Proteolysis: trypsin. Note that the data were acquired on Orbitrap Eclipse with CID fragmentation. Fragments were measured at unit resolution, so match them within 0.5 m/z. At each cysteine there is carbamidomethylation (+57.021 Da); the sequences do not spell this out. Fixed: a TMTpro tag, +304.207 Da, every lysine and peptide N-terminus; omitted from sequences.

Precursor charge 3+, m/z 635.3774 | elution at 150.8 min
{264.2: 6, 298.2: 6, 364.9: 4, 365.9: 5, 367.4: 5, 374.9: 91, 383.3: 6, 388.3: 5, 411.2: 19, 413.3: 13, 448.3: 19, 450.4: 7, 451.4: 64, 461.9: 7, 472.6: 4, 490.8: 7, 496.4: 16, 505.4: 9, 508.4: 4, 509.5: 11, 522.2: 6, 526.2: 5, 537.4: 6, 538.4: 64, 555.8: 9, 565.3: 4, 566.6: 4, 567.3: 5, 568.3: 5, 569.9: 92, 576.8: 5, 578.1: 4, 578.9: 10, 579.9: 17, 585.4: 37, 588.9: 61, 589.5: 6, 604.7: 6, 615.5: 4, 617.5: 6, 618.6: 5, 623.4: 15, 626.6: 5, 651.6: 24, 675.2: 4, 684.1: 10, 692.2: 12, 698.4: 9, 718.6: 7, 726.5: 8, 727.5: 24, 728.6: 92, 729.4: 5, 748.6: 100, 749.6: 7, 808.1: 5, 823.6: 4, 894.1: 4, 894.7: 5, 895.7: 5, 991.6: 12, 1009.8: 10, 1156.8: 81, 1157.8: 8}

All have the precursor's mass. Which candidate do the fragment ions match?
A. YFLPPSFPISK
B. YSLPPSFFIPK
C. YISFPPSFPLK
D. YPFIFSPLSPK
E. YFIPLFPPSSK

A: YFLPPSFPISK. Matches (b and y ions) = 13 for A, 7 for B, 8 for C, 6 for D and 6 for E.

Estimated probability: 99%
Peak labels: 374.9 (y4^2+) | 448.3 (y5^2+) | 451.4 (y1) | 461.9 (b5^2+) | 496.4 (b6-H2O^2+) | 505.4 (b6^2+) | 538.4 (y2) | 569.9 (b7-H2O^2+) | 578.9 (b7^2+) | 579.9 (y8-H2O^2+) | 588.9 (y8^2+) | 615.5 (b2) | 651.6 (y3) | 684.1 (b9^2+) | 727.5 (b10^2+) | 728.6 (b3) | 729.4 (b3 13C) | 748.6 (y4) | 749.6 (y4 13C) | 991.6 (b6-H2O) | 1009.8 (b6) | 1156.8 (b7) | 1157.8 (b7 13C)